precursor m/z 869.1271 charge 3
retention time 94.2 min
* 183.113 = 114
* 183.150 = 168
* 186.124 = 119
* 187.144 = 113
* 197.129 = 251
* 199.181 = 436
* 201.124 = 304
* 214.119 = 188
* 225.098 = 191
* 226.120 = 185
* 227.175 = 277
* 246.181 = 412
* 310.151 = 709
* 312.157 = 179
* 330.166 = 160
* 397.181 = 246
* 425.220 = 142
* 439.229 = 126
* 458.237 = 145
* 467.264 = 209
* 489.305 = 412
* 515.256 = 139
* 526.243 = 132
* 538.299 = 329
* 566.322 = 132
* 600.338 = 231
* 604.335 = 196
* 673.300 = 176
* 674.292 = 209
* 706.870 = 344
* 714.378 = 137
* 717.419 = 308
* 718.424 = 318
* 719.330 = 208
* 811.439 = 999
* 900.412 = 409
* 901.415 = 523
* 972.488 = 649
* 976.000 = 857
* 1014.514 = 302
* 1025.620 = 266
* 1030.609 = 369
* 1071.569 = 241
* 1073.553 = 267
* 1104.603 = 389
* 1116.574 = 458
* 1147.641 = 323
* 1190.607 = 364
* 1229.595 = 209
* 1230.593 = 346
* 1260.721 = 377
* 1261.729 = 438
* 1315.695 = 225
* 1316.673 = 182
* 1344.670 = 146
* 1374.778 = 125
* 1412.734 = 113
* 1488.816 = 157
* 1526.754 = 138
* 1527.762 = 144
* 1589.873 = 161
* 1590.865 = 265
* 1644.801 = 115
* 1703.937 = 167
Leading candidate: AAAAATVVPPMVGGPPFVGPVGFGPADR (prob. 0.90)
Formula: C120H185N31O32S
Mass error: +2.8 ppm
Intensity explained: 26%
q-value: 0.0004
Species: Mus musculus
Measured neutral mass: 2604.359 Da
Stretches of unproven order: A4-V8, P9-V12, P16-F17, G19-F23, P25-R28
Matched peaks:
* 183.113 = 114 [unknown]
* 183.150 = 168 [unknown]
* 186.124 = 119 [a3]
* 187.144 = 113 [unknown]
* 197.129 = 251 [unknown]
* 199.181 = 436 [unknown]
* 201.124 = 304 [unknown]
* 214.119 = 188 [b3]
* 225.098 = 191 [unknown]
* 226.120 = 185 [internal GPA]
* 227.175 = 277 [unknown]
* 246.181 = 412 [unknown]
* 310.151 = 709 [unknown]
* 312.157 = 179 [unknown]
* 330.166 = 160 [unknown]
* 397.181 = 246 [unknown]
* 425.220 = 142 [internal VPPM]
* 439.229 = 126 [b6-18]
* 458.237 = 145 [y4]
* 467.264 = 209 [unknown]
* 489.305 = 412 [unknown]
* 515.256 = 139 [y5]
* 526.243 = 132 [unknown]
* 538.299 = 329 [b7-18]
* 566.322 = 132 [unknown]
* 600.338 = 231 [unknown]
* 604.335 = 196 [unknown]
* 673.300 = 176 [unknown]
* 674.292 = 209 [unknown]
* 706.870 = 344 [y14^2]
* 714.378 = 137 [unknown]
* 717.419 = 308 [unknown]
* 718.424 = 318 [unknown]
* 719.330 = 208 [unknown]
* 811.439 = 999 [unknown]
* 900.412 = 409 [unknown]
* 901.415 = 523 [unknown]
* 972.488 = 649 [y10]
* 976.000 = 857 [y20^2]
* 1014.514 = 302 [unknown]
* 1025.620 = 266 [unknown]
* 1030.609 = 369 [unknown]
* 1071.569 = 241 [y11]
* 1073.553 = 267 [unknown]
* 1104.603 = 389 [unknown]
* 1116.574 = 458 [y23-18^2]
* 1147.641 = 323 [unknown]
* 1190.607 = 364 [unknown]
* 1229.595 = 209 [unknown]
* 1230.593 = 346 [unknown]
* 1260.721 = 377 [unknown]
* 1261.729 = 438 [unknown]
* 1315.695 = 225 [y13]
* 1316.673 = 182 [unknown]
* 1344.670 = 146 [unknown]
* 1374.778 = 125 [unknown]
* 1412.734 = 113 [y14]
* 1488.816 = 157 [unknown]
* 1526.754 = 138 [y16]
* 1527.762 = 144 [y16 isotope]
* 1589.873 = 161 [unknown]
* 1590.865 = 265 [unknown]
* 1644.801 = 115 [unknown]
* 1703.937 = 167 [unknown]
Probable second peptide in the scan: TAHSFEQVLTDITEAIKLDSGVVK/3 at m/z 867.80, with y2 (246.18) | b3 (310.15) | b4 (397.18) | y5 (489.31) | y6 (604.34) | y7 (717.42)

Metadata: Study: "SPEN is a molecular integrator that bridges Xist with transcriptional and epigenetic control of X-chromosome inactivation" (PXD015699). The sample was prepared from Mus musculus. Sample conditions: material: nuclear extract; extract: GFP-trap immunoprecipitate. Enzymatic digestion was performed using trypsin. Instrument: Q Exactive HF-X (fragmentation by HCD).